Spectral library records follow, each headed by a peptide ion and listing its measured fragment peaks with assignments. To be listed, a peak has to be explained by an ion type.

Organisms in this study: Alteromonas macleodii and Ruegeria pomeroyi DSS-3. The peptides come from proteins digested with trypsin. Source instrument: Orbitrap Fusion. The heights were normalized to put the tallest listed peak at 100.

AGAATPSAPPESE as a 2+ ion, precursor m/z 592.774
- {155.081, 13} = internal AT-H2O
- {169.097, 6} = internal AP
- {173.092, 5} = internal AT
- {185.091, 4} = internal PS
- {195.112, 5} = internal PP
- {199.108, 9} = internal TP
- {200.103, 20} = b3
- {217.082, 10} = y2-H2O
- {227.102, 16} = internal PE
- {235.092, 36} = y2
- {238.118, 5} = internal PSA-H2O
- {243.144, 6} = a4
- {256.129, 10} = internal PSA
- {271.139, 7} = b4
- {314.134, 5} = internal PES
- {324.155, 18} = internal PPE
- {344.192, 4} = a5
- {353.181, 4} = internal PSAP
- {354.177, 19} = b5-H2O
- {372.188, 10} = b5
- {395.193, 2} = internal APPE
- {411.188, 8} = internal PPES
- {443.177, 5} = y4-H2O
- {461.187, 17} = y4
- {538.263, 4} = b7-H2O
- {540.229, 13} = y5-H2O
- {558.240, 100} = y5
- {579.273, 5} = internal PSAPPE
- {609.299, 15} = b8-H2O
- {627.312, 7} = b8
- {813.361, 12} = y8
Assignment confidence: 99%

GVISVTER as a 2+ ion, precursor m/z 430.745
- {157.097, 15} = b2
- {158.091, 4} = y1-NH3
- {159.112, 9} = internal SV-CO
- {173.128, 9} = internal IS-CO
- {175.119, 25} = y1
- {183.112, 2} = internal IS-H2O
- {187.107, 4} = internal SV
- {201.123, 10} = internal IS
- {203.102, 4} = internal TE-CO
- {231.097, 5} = internal TE
- {270.181, 3} = b3
- {287.132, 3} = y2-NH3
- {288.158, 1} = internal SVT
- {304.160, 3} = y2
- {339.202, 3} = b4-H2O
- {357.214, 1} = b4
- {388.182, 7} = y3-NH3
- {405.208, 17} = y3
- {504.277, 27} = y4
- {573.301, 4} = y5-H2O
- {591.308, 100} = y5
- {686.386, 4} = y6-H2O
- {704.392, 46} = y6
Assignment confidence: 99%

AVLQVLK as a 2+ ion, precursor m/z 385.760
- {171.112, 41} = b2
- {242.184, 6} = y2-H2O
- {260.196, 39} = y2
- {284.196, 2} = b3
- {300.707, 3} = y5²⁺
- {341.218, 71} = internal VLQ
- {359.266, 36} = y3
- {454.302, 7} = internal LQVL
- {469.312, 11} = y4-H2O
- {470.297, 20} = y4-NH3
- {487.323, 21} = y4
- {600.407, 100} = y5
- {699.475, 9} = y6
Assignment confidence: 98%

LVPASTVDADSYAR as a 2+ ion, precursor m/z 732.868
- {159.076, 3} = internal AS
- {169.097, 70} = internal PA
- {175.119, 19} = y1
- {185.165, 39} = a2
- {213.159, 14} = b2
- {238.118, 10} = internal PAS-H2O
- {246.155, 3} = y2
- {256.129, 34} = internal PAS
- {357.176, 15} = internal PAST
- {409.216, 3} = y3
- {456.243, 3} = internal PASTV
- {496.251, 47} = y4
- {611.278, 19} = y5
- {617.787, 13} = y12-H2O²⁺
- {626.792, 49} = y12²⁺
- {682.314, 51} = y6
- {797.340, 83} = y7
- {896.411, 47} = y8
- {997.458, 42} = y9
- {1066.469, 6} = y10-H2O
- {1084.488, 100} = y10
- {1137.507, 3} = y11-H2O
- {1155.530, 49} = y11
- {1252.579, 57} = y12
Assignment confidence: 99%

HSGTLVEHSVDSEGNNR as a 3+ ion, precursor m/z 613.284
- {175.118, 16} = y1
- {197.103, 16} = a2
- {207.087, 10} = b2-H2O
- {225.098, 79} = b2
- {246.108, 14} = internal SGT
- {249.097, 5} = internal EH-H2O
- {267.108, 18} = internal EH
- {359.191, 10} = internal SGTL
- {365.156, 4} = b4-H2O
- {383.167, 5} = b4
- {403.205, 4} = y3
- {422.207, 17} = b8-H2O²⁺
- {431.213, 42} = b8²⁺
- {460.224, 38} = y4
- {465.724, 48} = b9-H2O²⁺
- {468.255, 4} = a5
- {474.730, 27} = b9²⁺
- {478.239, 5} = b5-H2O
- {496.249, 19} = b5
- {515.259, 12} = b10-H2O²⁺
- {548.743, 20} = y10-H2O²⁺
- {557.747, 31} = y10²⁺
- {577.310, 13} = b6-H2O
- {581.776, 10} = b11²⁺
- {589.267, 12} = y5
- {595.319, 19} = b6
- {607.282, 45} = parent-H2O³⁺
- {622.267, 5} = y11²⁺
- {676.299, 78} = y6
- {696.366, 9} = a7
- {706.352, 26} = b7-H2O
- {724.360, 62} = b7
- {774.302, 5} = y7-NH3
- {791.326, 90} = y7
- {807.377, 15} = y15²⁺
- {807.880, 19} = y15²⁺ 13C
- {841.888, 10} = y16-H2O²⁺
- {850.896, 23} = y16²⁺
- {890.394, 60} = y8
- {959.413, 5} = y9-H2O
- {960.395, 5} = y9-NH3
- {977.426, 100} = y9
- {1096.480, 4} = y10-H2O
- {1114.488, 26} = y10
- {1243.536, 21} = y11
Assignment confidence: 99%

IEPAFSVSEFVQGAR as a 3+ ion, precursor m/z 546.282
- {158.092, 11} = y1-NH3
- {159.112, 6} = internal SV-CO
- {169.097, 48} = internal PA
- {175.119, 29} = y1
- {187.108, 5} = internal SV
- {189.087, 10} = internal SE-CO
- {199.071, 9} = internal SE-H2O
- {215.139, 54} = a2
- {217.081, 20} = internal SE
- {219.149, 16} = internal FV-CO
- {228.134, 6} = internal VQ
- {235.107, 6} = internal FS
- {243.133, 38} = b2
- {246.156, 6} = y2
- {247.142, 6} = internal FV
- {265.656, 4} = y5²⁺
- {286.151, 7} = y3-NH3
- {303.177, 54} = y3
- {316.165, 33} = internal PAF
- {364.150, 10} = internal SEF
- {375.201, 7} = internal FVQ
- {403.196, 22} = internal PAFS
- {411.224, 6} = b4
- {413.226, 12} = y4-H2O
- {414.208, 23} = y4-NH3
- {431.235, 100} = y4
- {502.266, 6} = internal PAFSV
- {530.304, 76} = y5
- {558.291, 7} = b5
- {589.297, 5} = internal PAFSVS
- {627.312, 11} = b6-H2O
- {645.323, 10} = b6
- {677.371, 73} = y6
- {788.404, 5} = y7-H2O
- {806.413, 26} = y7
- {875.432, 5} = y8-H2O
- {893.445, 61} = y8
- {992.518, 7} = y9
- {1079.548, 15} = y10
- {1226.613, 11} = y11
- {1297.649, 6} = y12
Assignment confidence: 99%